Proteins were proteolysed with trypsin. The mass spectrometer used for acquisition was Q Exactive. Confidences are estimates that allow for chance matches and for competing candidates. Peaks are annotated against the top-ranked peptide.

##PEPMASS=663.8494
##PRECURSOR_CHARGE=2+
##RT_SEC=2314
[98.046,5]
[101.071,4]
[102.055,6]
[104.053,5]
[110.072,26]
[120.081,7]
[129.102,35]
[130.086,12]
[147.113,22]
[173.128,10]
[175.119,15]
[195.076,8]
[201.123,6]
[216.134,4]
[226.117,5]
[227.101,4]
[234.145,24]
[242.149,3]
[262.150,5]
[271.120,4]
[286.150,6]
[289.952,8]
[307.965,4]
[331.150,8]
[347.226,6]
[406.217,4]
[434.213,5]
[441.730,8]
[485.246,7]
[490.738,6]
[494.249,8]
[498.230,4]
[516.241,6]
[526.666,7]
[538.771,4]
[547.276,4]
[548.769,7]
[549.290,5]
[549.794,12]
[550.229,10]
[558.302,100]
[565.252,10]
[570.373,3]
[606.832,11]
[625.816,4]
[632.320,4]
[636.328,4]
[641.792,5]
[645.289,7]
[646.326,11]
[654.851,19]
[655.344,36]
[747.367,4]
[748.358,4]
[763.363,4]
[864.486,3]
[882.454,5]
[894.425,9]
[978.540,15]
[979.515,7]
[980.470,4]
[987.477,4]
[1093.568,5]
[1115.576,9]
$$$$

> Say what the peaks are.
m/z 147.113: y1 +K
m/z 234.145: y2 +S
m/z 347.226: y3 +L
m/z 864.486: y7
m/z 978.540: y8 +N
m/z 1115.576: y9 +H
m/z 558.302: y9++
m/z 606.832: y10++ +P
m/z 980.470: b8
m/z 490.738: b8++
m/z 1093.568: b9 +L
m/z 547.276: b9++
m/z 129.102: y1-H2O
m/z 130.086: y1-NH3
m/z 216.134: y2-H2O
m/z 549.290: y9-H2O++
m/z 549.794: y9-NH3++
m/z 195.076: b2-NH3
m/z 331.150: b3-H2O
m/z 538.771: b9-NH3++
m/z 654.851: precursor-H2O++
m/z 655.344: precursor-NH3++
m/z 173.128: internal LS-CO
m/z 201.123: internal LS
m/z 110.072: H immonium
m/z 120.081: F immonium

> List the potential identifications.
NPHNDRFVLSK
Confidence: very strong

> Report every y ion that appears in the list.
y1, y2, y3, y7, y8, y9 and y10.

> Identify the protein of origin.
Transketolase (TKT, P29401, Homo sapiens), residues 65 to 75; it is shared, with other genes numbering 1.

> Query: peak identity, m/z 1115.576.
The m/z 1115.576 peak is y9, meaning the last 9 residues (HNDRFVLSK), charge 1+.